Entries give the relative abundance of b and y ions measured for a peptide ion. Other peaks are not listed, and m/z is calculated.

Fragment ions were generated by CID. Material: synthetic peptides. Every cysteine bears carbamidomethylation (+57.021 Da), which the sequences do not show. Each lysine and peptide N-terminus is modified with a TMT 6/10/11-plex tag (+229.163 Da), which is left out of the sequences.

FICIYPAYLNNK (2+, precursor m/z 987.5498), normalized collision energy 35
376.276 6 y1
377.239 18 b1
490.323 24 b2
604.362 12 y3
606.335 1 y8++
650.353 40 b3
717.446 13 y4
763.437 45 b4
880.509 12 y5
926.501 69 b5
951.546 6 y6
1023.553 2 b6
1048.599 100 y7
1094.591 8 b7
1211.662 47 y8
1257.654 7 b8
1324.746 12 y9
1370.738 6 b9
1484.777 26 y10
1597.861 11 y11
1598.824 9 b11

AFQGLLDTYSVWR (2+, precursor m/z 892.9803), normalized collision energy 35
301.207 10 b1
361.198 3 y2
448.276 12 b2
460.267 2 y3
547.299 4 y4
576.334 16 b3
633.356 14 b4
710.362 4 y5
746.440 23 b5
811.410 100 y6
859.524 19 b6
926.437 13 y7
974.551 78 b7
1039.521 14 y8
1075.599 6 b8
1152.605 6 y9
1209.626 24 y10
1238.662 4 b9
1325.694 5 b10
1337.685 7 y11
1424.762 4 b11
1484.753 14 y12
1610.842 4 b12

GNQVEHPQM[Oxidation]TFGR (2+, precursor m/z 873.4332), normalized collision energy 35
287.192 1 b1
379.209 4 y3
401.235 6 b2
480.257 7 y4
529.293 21 b3
560.291 4 b8++
627.292 3 y5
628.362 28 b4
633.809 3 b9++
684.332 2 b10++
730.341 4 y12++
755.350 3 y6
757.404 100 b5
786.377 3 b12++
852.403 44 y7
894.463 68 b6
989.462 42 y8
991.516 3 b7
1118.505 13 y9
1119.574 14 b8
1217.573 7 y10
1266.610 3 b9
1345.632 1 y11
1459.675 1 y12
1571.747 2 b12

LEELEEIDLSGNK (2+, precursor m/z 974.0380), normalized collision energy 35
343.254 9 b1
376.276 9 y1
472.297 23 b2
490.319 6 y2
547.340 20 y3
617.330 3 y9++
634.372 32 y4
714.424 1 b4
747.456 100 y5
843.466 52 b5
862.483 44 y6
975.567 4 y7
1085.593 33 b7
1104.610 29 y8
1200.620 94 b8
1233.652 23 y9
1313.704 19 b9
1346.736 21 y10
1400.736 11 b10
1457.757 6 b11
1475.779 14 y11
1571.800 8 b12
1604.822 14 y12

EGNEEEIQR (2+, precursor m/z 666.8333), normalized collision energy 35
273.156 1 y4++
303.178 3 y2
359.213 22 b1
416.262 48 y3
530.277 16 b3
545.304 45 y4
659.320 54 b4
674.347 21 y5
788.362 49 b5
803.389 6 y6
917.405 100 b6
974.454 38 y8
1030.489 36 b7
1158.548 33 b8

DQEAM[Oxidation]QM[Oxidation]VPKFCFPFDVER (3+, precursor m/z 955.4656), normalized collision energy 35
403.230 38 y3
602.298 12 b3
762.378 12 y6
835.932 100 y11++
885.466 25 y12++
1231.583 38 b16++
1345.639 12 b18++
1670.856 12 y11

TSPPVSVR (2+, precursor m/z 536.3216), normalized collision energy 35
175.119 7 y1
230.648 6 y4++
327.700 1 y6++
331.218 4 b1
418.250 8 b2
460.288 4 y4
515.303 100 b3
557.341 74 y5
612.355 1 b4
654.393 8 y6
711.424 6 b5
741.425 6 y7
798.456 4 b6
897.524 6 b7

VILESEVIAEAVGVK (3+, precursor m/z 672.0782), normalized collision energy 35
376.276 100 y1
475.344 67 y2
532.366 93 y3
555.407 2 b3
622.377 18 y10++
631.434 18 y4
665.893 5 y11++
684.449 2 b4
702.471 7 y5
730.414 2 y12++
771.481 84 b5
831.514 2 y6
843.498 9 y14++
902.551 2 y7
999.592 4 b7
1112.676 5 b8

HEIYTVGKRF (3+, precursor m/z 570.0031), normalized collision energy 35
305.182 8 b3++
367.229 24 b1
386.713 8 b4++
418.271 8 y5++
437.237 12 b5++
468.795 12 y6++
486.771 44 b6++
496.272 100 b2
515.282 84 b7++
550.327 32 y7++
606.869 96 y8++
609.356 36 b3
671.390 72 y9++
679.445 4 y3
693.911 20 b8++
736.467 12 y4
772.419 16 b4
835.535 8 y5
873.467 8 b5
1099.646 4 y7

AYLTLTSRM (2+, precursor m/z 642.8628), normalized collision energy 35
301.207 5 b1
393.191 1 y3
464.271 7 b2
494.239 2 y4
568.337 13 b8++
577.355 100 b3
607.323 2 y5
678.402 8 b4
708.371 6 y6
791.486 9 b5
821.455 6 y7
892.534 7 b6
979.566 2 b7
984.518 10 y8

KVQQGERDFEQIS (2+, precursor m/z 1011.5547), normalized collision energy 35
564.843 2 b6++
587.428 11 b1
623.304 1 y5
642.893 7 b7++
686.497 5 b2
700.407 45 b8++
738.330 1 y6
773.941 8 b9++
814.555 7 b3
838.462 50 b10++
894.432 19 y7
902.491 100 b11++
942.614 7 b4
959.033 68 b12++
999.635 1 b5
1080.496 5 y9
1128.678 12 b6
1208.554 2 y10
1336.613 2 y11
1399.806 3 b8
1435.681 9 y12
1675.917 1 b10
1803.975 1 b11

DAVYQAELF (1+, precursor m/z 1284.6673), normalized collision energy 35
416.234 7 b2
515.303 19 b3
678.366 18 b4
806.425 38 b5
877.462 35 b6
1006.504 100 b7
1119.588 88 b8